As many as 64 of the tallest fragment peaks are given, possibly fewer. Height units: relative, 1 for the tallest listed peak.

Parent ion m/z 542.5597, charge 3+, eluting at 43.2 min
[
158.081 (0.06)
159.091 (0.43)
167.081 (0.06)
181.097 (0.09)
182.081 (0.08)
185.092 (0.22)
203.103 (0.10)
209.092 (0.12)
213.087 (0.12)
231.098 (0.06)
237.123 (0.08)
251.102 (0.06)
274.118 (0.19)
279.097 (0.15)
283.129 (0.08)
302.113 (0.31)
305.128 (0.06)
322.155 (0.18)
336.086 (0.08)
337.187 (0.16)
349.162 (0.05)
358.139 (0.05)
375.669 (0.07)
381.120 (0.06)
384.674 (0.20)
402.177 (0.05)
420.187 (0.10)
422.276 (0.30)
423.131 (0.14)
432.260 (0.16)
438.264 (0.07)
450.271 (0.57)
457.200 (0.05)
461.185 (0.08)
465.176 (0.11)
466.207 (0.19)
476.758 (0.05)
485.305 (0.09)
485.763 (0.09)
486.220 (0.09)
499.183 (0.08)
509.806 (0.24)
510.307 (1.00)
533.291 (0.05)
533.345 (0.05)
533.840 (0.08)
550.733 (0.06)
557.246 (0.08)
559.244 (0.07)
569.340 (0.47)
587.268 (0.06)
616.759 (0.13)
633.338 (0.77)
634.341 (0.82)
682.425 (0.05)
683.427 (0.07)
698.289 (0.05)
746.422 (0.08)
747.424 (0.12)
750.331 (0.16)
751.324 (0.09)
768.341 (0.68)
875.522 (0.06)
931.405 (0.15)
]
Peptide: ETYDWYPNHHTY
Probability: 99%
Modified residues: none
Formula: C76H92N18O23
Bond coverage: 9 of 11
Measured neutral mass: 1624.657 Da
Residues the ladder does not order: E1-T2, P7-N8
Labelled peaks:
[
158.081 (0.06) ?
159.091 (0.43) imm(W)
167.081 (0.06) ?
181.097 (0.09) ?
182.081 (0.08) y1
185.092 (0.22) ?
203.103 (0.10) a2
209.092 (0.12) ?
213.087 (0.12) b2-H2O
231.098 (0.06) b2
237.123 (0.08) ?
251.102 (0.06) ?
274.118 (0.19) ?
279.097 (0.15) ?
283.129 (0.08) y2
302.113 (0.31) ?
305.128 (0.06) ?
322.155 (0.18) ?
336.086 (0.08) ?
337.187 (0.16) ?
349.162 (0.05) int. PNH
358.139 (0.05) ?
375.669 (0.07) y6-H2O++
381.120 (0.06) ?
384.674 (0.20) y6++
402.177 (0.05) y3-H2O
420.187 (0.10) y3
422.276 (0.30) ?
423.131 (0.14) ?
432.260 (0.16) ?
438.264 (0.07) ?
450.271 (0.57) ?
457.200 (0.05) y7-H2O++
461.185 (0.08) ?
465.176 (0.11) int. YDW
466.207 (0.19) y7++
476.758 (0.05) ?
485.305 (0.09) ?
485.763 (0.09) ?
486.220 (0.09) int. PNHH
499.183 (0.08) ?
509.806 (0.24) ?
510.307 (1.00) ?
533.291 (0.05) ?
533.345 (0.05) ?
533.840 (0.08) ?
550.733 (0.06) y8-NH3++
557.246 (0.08) y4
559.244 (0.07) y8++
569.340 (0.47) ?
587.268 (0.06) int. PNHHT
616.759 (0.13) y9++
633.338 (0.77) ?
634.341 (0.82) ?
682.425 (0.05) ?
683.427 (0.07) ?
698.289 (0.05) y10++
746.422 (0.08) ?
747.424 (0.12) ?
750.331 (0.16) y6-H2O
751.324 (0.09) ?
768.341 (0.68) y6
875.522 (0.06) ?
931.405 (0.15) y7
]

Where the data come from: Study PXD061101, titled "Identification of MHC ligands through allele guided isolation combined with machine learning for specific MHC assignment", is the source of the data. Sample from Homo sapiens. W6/32 immunoprecipitation of MHC class I from CHAPS lysates, TFA elution, split onto C18 Sep-Pak with 5/20/35/50% ACN or sequential elution, C18 desalting; nanoLC (EASY-nLC 1200, C18-AQ, 44 min) on Orbitrap Exploris 480 / Q Exactive, DDA. The sample: strain: LP-1; material: cell line MHC class I immunopeptides; extract: 50% acetonitrile C18 elution. The analysis was done without digesting the sample with a protease. The experiment used HCD for fragmentation.